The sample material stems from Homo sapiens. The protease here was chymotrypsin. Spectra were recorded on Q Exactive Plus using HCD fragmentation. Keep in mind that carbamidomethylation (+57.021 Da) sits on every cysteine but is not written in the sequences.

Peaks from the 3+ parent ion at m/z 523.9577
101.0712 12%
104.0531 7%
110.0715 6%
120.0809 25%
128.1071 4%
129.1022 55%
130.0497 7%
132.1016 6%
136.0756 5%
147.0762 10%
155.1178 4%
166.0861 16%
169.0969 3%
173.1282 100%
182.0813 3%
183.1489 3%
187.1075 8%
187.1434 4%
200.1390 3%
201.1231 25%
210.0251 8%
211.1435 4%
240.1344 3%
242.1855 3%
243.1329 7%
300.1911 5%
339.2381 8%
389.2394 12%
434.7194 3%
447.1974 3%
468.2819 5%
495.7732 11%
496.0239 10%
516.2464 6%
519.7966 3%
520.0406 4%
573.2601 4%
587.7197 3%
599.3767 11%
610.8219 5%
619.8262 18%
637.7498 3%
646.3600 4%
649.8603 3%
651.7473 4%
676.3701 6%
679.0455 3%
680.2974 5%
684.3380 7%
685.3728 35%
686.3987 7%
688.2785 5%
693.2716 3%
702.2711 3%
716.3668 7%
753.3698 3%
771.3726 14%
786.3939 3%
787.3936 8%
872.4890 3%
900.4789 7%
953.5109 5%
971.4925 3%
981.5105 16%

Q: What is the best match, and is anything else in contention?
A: {"TVASRNSPASPLKEL": "99%"}

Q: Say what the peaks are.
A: 132.1016 [y1], 389.2394 [y3], 599.3767 [y5], 300.1911 [y5++], 686.3987 [y6], 649.8603 [y12++], 685.3728 [y13++], 201.1231 [b2], 716.3668 [b7], 971.4925 [b10], 243.1329 [y2-H2O], 676.3701 [y13-H2O++], 646.3600 [b13-H2O++], 173.1282 [a2], 339.2381 [internal PLK], 468.2819 [internal PLKE]

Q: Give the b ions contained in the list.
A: b2, b7 and b10.

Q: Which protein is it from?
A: A-kinase anchor protein 10, mitochondrial (AKAP10, O43572), residues 272 to 286.

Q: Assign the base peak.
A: Ion: a2. m/z: 173.1282. Corresponds to the first 2 residues (TV), charge 1+, minus CO.